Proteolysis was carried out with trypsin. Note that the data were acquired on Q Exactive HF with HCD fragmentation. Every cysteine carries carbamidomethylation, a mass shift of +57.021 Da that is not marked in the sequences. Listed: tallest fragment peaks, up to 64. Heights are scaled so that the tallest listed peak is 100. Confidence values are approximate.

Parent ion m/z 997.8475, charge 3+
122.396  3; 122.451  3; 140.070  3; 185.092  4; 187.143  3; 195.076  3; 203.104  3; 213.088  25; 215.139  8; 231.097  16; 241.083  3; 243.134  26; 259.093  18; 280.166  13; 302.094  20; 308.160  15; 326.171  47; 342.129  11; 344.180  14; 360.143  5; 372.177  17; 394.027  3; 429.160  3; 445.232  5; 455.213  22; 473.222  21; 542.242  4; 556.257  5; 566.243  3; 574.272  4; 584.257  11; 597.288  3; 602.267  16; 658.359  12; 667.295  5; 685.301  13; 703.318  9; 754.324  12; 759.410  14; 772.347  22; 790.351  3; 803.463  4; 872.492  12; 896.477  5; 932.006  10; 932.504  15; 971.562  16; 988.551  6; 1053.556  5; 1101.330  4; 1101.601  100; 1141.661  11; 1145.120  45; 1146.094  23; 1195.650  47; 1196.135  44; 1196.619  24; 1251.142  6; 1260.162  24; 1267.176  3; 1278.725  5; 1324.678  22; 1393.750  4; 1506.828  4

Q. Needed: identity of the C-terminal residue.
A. Arginine, symbol R.

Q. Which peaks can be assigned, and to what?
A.
- 185.092: SP internal
- 187.143: TL-CO internal
- 203.104: a2
- 213.088: b2-H2O
- 215.139: TL internal
- 231.097: b2
- 241.083: EE-H2O internal
- 243.134: LE internal
- 259.093: EE internal
- 326.171: b3-H2O
- 344.180: b3
- 372.177: LEE internal
- 455.213: b4-H2O
- 473.222: b4
- 574.272: a5
- 584.257: b5-H2O
- 597.288: PEIAAD internal
- 602.267: b5
- 658.359: y7
- 685.301: b6-H2O
- 703.318: b6
- 759.410: y8
- 772.347: b7-H2O
- 790.351: b7
- 803.463: y16²⁺
- 872.492: y9
- 896.477: y18²⁺
- 932.006: y19²⁺
- 932.504: y19²⁺ iso1
- 971.562: y10
- 988.551: y20²⁺
- 1101.601: y22²⁺
- 1141.661: y12
- 1145.120: y23²⁺
- 1195.650: y24²⁺
- 1251.142: y25-H2O²⁺
- 1260.162: y25²⁺
- 1278.725: y13
- 1324.678: y26²⁺
- 1393.750: y14
- 1506.828: y15

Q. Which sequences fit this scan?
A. ETLEETSPEIAADVIDHGIVLTGGGAQLR (prob. 0.99)